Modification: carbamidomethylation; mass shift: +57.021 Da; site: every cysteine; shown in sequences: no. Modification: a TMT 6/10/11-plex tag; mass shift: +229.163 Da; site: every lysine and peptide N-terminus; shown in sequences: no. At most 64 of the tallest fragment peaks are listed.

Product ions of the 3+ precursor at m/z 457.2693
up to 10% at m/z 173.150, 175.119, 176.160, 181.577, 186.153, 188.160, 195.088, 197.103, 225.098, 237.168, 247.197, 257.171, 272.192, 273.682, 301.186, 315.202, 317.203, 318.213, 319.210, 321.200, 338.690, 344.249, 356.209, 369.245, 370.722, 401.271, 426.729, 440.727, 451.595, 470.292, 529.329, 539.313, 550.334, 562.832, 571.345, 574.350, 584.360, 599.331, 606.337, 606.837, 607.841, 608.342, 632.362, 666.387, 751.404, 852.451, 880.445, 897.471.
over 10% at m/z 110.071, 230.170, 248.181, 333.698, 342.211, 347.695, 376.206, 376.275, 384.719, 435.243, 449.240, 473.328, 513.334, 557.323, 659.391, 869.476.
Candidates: {"RTSHGEPK": "very high"}
Calculated monoisotopic mass: 1368.7879 Da
Precursor error: -1.4 ppm
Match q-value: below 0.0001
Organism: Mus musculus
Residues the ladder does not order: R1-S3
Explained peaks: 110.07 -> imm. H | 195.09 -> internal-HG | 197.10 -> internal-SH-CO | 225.10 -> internal-SH | 230.17 -> cleaved tag | 237.17 -> y2²⁺ | 347.70 -> b4-NH3²⁺ | 356.21 -> b4²⁺ | 376.21 -> b5-NH3²⁺ | 376.28 -> y1 | 384.72 -> b5²⁺ | 440.73 -> b6-NH3²⁺ | 449.24 -> b6²⁺ | 451.60 -> p-NH3³⁺ | 470.29 -> b2-NH3 | 473.33 -> y2 | 557.32 -> b3-NH3 | 574.35 -> b3 | 584.36 -> y3-H2O | 659.39 -> y4 | 751.40 -> b5-NH3 | 869.48 -> a6 | 880.45 -> b6-NH3 | 897.47 -> b6

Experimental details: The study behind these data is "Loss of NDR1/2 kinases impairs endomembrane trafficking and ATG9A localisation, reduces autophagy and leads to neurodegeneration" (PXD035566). This sample is of Mus musculus origin. The study asks how loss of the kinases NDR1 and NDR2 in neurons affects brain proteostasis, endocytosis and autophagy. Hippocampi from five neuron-specific Ndr1/2 double knockout mice and five control littermates at postnatal day 20 were TMT 10-plex labelled and analysed for total proteome and phosphoproteome. Only two runs are deposited: one high-pH fraction of the total proteome acquired with two fragmentation methods. Experimental condition: strain: C57BL/6J background; material: hippocampus; time: postnatal day 20; extract: total proteome (phospho-enrichment flow-through), high-pH reversed-phase fraction; tmt mix: 5 control and 5 Ndr1/2 double knockout hippocampi; fraction: high-pH fraction 4. enzyme=trypsin. How were the spectra acquired? On Orbitrap Eclipse, using HCD.